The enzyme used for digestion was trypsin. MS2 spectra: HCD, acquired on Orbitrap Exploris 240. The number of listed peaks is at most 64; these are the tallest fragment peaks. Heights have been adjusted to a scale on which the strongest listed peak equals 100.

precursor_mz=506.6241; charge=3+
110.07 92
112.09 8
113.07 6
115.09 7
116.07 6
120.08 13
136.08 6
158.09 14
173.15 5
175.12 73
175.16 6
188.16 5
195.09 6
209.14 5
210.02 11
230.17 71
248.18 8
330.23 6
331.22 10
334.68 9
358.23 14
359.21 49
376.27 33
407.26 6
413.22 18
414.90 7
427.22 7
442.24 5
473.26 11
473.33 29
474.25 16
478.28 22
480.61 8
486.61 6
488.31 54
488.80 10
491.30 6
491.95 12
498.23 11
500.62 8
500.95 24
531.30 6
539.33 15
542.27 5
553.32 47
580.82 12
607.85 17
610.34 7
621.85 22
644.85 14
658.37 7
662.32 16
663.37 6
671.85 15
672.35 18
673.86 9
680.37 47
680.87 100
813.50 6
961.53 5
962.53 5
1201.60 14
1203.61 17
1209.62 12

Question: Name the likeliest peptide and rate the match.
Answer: [TMT6plex]-QFNK[TMT6plex]EHTR
Match probability: 0.99

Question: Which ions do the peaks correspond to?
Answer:
y1: 175.12
y3: 413.22
y4: 542.27
y7++: 580.82
b1: 358.23
b4++: 488.80
b5++: 553.32
b6++: 621.85
y1-NH3: 158.09
b7-H2O++: 663.37
a1: 330.23
precursor-H2O+++: 500.62
precursor-NH3+++: 500.95
imm. H: 110.07
imm. R-NH3: 112.09
imm. F: 120.08
intact tag: 230.17

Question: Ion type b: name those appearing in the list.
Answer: b1, b4, b5 and b6.